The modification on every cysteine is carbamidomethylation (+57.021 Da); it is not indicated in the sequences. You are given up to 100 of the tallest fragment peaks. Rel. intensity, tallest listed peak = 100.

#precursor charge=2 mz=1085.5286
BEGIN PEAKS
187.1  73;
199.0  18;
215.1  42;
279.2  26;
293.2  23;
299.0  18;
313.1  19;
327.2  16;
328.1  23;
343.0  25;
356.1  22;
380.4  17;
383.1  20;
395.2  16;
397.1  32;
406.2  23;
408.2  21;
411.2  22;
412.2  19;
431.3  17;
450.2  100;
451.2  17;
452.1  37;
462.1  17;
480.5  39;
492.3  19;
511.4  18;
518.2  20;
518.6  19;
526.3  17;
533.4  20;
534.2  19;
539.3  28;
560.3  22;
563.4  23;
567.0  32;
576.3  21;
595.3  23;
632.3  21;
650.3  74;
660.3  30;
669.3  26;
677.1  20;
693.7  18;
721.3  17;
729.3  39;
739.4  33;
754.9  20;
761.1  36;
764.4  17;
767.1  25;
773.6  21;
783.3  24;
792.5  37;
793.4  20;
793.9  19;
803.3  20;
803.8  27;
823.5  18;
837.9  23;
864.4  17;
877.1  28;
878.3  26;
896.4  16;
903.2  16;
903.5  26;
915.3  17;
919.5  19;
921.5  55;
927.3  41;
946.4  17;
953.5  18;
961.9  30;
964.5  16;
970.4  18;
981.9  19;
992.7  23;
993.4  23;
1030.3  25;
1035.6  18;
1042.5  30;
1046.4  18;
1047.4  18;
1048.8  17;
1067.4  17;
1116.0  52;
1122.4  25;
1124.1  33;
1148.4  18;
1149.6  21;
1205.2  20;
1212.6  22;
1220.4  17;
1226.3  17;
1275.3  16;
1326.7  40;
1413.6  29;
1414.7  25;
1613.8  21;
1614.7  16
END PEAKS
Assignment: TLVDQSLSNYQEAASISTDK (prob. 0.99)
Mods: none; Calculated mass: 2169.0437 Da; Backbone bonds with an ion: 11 of 19; Neutral mass: 2169.043 Da; Order not shown by the fragments: T1-L2, V3-Q5, S6-L7, Y10-Q11, S17-K20
Peak assignments: 187.1 is a2, 215.1 is b2, 411.2 is b4-H2O, 450.2 is y4, 451.2 is y4 M+1, 539.3 is b5-H2O, 563.4 is y5, 632.3 is y6-H2O, 650.3 is y6, 721.3 is y7, 739.4 is b7-H2O, 792.5 is y8, 793.4 is y8 M+1, 903.5 is y9-H2O, 921.5 is y9, 1212.6 is y11, 1326.7 is y12, 1413.6 is y13, 1414.7 is y13 M+1, 1613.8 is y15, 1614.7 is y15 M+1

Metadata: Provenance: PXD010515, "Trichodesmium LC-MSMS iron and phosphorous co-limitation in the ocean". Source species: Trichodesmium erythraeum IMS101. Conditions of this sample: strain: IMS101. The proteins underwent trypsin digestion. The mass spectrometer was Orbitrap Fusion. Fragment tolerance: 0.5 m/z.